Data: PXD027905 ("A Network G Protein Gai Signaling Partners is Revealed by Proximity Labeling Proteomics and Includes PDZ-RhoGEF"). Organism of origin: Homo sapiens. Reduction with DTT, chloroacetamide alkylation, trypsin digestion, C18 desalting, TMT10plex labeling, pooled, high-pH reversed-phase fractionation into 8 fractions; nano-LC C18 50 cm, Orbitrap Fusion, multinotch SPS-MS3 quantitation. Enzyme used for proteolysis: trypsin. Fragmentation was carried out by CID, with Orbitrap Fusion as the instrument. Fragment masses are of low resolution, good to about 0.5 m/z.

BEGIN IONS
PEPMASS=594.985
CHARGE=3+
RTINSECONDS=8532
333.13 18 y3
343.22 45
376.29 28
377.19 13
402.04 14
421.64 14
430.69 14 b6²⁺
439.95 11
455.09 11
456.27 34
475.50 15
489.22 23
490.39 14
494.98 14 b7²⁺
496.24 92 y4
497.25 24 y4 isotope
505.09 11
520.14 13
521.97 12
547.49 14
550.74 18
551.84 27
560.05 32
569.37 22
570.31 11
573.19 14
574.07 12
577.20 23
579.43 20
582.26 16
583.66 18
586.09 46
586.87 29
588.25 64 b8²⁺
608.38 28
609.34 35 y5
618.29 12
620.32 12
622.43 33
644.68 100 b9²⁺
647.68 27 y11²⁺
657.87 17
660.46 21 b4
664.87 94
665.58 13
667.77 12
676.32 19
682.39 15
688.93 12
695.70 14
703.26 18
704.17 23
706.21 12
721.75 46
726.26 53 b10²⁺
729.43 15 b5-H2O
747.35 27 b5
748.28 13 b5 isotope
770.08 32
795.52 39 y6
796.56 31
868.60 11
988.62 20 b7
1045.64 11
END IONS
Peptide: (tmt)-EMGLSLQWLYSAR, probability 99%
Elemental formula: C78[13C]4H128N19[15N]O22S | Calculated monoisotopic mass: 1781.9337 Da | Backbone bonds with an ion: 8 of 12 | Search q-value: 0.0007 | Precursor neutral mass: 1781.933 Da | Order not fixed by the main ion series: E1-M2, G3-L4, S11-R13